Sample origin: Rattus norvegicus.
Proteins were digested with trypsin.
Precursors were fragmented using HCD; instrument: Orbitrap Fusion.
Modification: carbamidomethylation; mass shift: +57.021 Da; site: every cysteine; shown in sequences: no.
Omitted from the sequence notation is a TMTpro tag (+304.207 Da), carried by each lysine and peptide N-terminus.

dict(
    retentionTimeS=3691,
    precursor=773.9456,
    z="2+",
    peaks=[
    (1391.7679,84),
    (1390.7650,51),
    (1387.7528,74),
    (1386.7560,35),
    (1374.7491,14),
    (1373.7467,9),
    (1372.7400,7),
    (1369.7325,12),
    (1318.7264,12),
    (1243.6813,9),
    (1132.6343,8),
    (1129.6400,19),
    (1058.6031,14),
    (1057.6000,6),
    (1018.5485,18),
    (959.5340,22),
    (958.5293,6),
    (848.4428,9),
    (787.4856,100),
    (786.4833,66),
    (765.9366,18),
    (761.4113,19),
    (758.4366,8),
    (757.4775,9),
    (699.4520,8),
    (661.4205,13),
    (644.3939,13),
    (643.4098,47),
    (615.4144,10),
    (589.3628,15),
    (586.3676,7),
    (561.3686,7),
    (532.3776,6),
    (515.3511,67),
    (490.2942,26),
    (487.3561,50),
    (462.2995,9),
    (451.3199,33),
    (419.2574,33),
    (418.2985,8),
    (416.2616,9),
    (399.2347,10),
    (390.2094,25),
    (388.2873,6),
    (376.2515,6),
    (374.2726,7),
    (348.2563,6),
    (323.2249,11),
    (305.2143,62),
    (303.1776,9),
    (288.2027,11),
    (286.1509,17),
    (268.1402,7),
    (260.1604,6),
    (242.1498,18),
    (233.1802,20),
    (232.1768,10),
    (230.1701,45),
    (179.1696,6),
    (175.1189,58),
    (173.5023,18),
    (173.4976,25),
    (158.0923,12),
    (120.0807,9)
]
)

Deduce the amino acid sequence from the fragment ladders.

The precursor ion (m/z 773.9456, charge 2+) has a neutral mass of 1545.877 Da.

y fragments, read from the C-terminus, starting with one water and one proton (19.018):
y1 175.1189: +156.1011 = R
y2 303.1776: +128.0587 = Q
y3 416.2616: +113.0840 = L/I
y5 586.3676: +170.1060 = a mass that would fit A + V, or G + L/I
y6 699.4520: +113.0844 = L/I
y7 786.4833: +87.0313 = S
y9 958.5293: +172.0460 = a mass that would fit D + G
y10 1057.6000: +99.0707 = V
From the final y ion to the full peptide (MH+): 489.28 = a mass that would fit A + N, or G + Q, after taking off the terminal +304.21

b-ion series, N-terminus onward, starting at 1.007 (a proton):
b1 419.2574: +418.2501 = N with the terminal +304.21
b2 490.2942: +71.0368 = A
b3 589.3628: +99.0686 = V
b5 761.4113: +172.0485 = a mass that would fit D + G
b6 848.4428: +87.0315 = S
b8 1018.5485: +170.1057 = a mass that would fit A + V, or G + L/I

Given the precursor mass, the b ion at 1018.5485 and the y ion at 586.3676 break bonds that are 57.02 apart: G
Given the precursor mass, the b ion at 1018.5485 and the y ion at 416.2616 break bonds that are 113.08 apart: L/I

Putting the steps together: NAV[gap 172.0485]SLGLLQR. This is not a full sequence. Each L may be isoleucine.

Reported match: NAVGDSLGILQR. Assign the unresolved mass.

172.0485 Da is GD, whose residues add up to 172.048.
Calculated mass 1545.880 Da; observed 1545.877 Da.

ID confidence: very high
Fragment ions: 786.48 (y7+), 305.21 (intact tag), 175.12 (y1+), 419.26 (b1+), 490.29 (b2+), 761.41 (b5+), 1018.55 (b8+), 286.15 (y2-NH3+), 589.36 (b3+), 158.09 (y1-NH3+), 399.23 (y3-NH3+), 462.30 (a2+), 416.26 (y3+), 848.44 (b6+), 303.18 (y2+), 699.45 (y6+), 586.37 (y5+), 561.37 (a3+), 1057.60 (y10+), 958.53 (y9+)